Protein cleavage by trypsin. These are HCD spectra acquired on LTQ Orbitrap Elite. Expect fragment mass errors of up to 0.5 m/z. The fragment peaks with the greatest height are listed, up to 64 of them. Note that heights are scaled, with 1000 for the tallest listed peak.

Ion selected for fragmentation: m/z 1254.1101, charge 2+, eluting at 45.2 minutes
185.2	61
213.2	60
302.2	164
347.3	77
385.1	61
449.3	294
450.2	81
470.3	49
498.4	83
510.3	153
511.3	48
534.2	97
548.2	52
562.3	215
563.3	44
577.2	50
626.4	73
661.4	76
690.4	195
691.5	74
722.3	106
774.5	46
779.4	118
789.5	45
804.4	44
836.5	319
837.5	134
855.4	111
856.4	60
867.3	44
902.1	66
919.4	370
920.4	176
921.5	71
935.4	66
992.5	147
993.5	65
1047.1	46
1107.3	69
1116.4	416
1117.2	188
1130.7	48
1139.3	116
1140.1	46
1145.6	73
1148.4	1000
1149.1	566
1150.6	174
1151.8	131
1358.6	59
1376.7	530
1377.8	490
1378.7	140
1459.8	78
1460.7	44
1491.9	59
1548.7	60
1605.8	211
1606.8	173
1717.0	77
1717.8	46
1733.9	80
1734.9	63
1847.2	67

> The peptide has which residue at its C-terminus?
K, that is, lysine.

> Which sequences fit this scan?
  VIPGFM[+15.9949]IQGGDPEGTGVGGPDYSIK (very high)

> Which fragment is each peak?
y23++ (1148.4), y14 (1376.7), y14 13C (1377.8), y8 (836.5), y17 (1605.8), y12 (1150.6), y17 13C (1606.8), y4 (510.3), y10 (992.5), y8 13C (837.5), y12 13C (1151.8), y7 (779.4), y23-H2O++ (1139.3), y6 (722.3), y18 (1733.9), y3 (347.3), b6 (661.4), y9 (935.4), y10 13C (993.5), y18 13C (1734.9), a2 (185.2), b2 (213.2), y16 (1548.7), y14-H2O (1358.6), y4 13C (511.3), b7 (774.5)

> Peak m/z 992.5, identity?
Peak m/z 992.5 -> y10: the last 10 residues (GVGGPDYSIK), charge 1+.